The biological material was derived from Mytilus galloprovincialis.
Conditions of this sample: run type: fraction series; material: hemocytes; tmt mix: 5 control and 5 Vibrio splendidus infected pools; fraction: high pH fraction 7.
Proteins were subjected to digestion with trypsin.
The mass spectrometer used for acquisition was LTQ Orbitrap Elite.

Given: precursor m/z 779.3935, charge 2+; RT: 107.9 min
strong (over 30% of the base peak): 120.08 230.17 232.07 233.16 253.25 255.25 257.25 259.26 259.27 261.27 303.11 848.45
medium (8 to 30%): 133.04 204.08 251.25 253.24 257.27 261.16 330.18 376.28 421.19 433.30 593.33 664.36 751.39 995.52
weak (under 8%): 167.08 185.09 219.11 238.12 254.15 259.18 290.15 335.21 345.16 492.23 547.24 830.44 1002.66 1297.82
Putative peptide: FIC[Carbamidomethyl]AAFPSAC[Carbamidomethyl]GK[TMT6plex] (99%)
Chemical formula: C67[13C]4H109N16[15N]O18S2
Calculated mass: 1556.7682 Da
Share of listed intensity explained: 54%
Backbone bonds with an ion: 10 of 11
Order not shown by the fragments: F1-I2
Ion assignments:
848.45 y6
303.11 C[Carbamidomethyl]AA internal
120.08 F immonium
233.16 a2
230.17 tag ion
133.04 C(cam) immonium
593.33 y3
751.39 y5
421.19 b3
433.30 y2
664.36 y4
261.16 b2
995.52 y7
376.28 y1
830.44 y6-H2O
492.23 b4
290.15 AAF internal
345.16 IC[Carbamidomethyl]A internal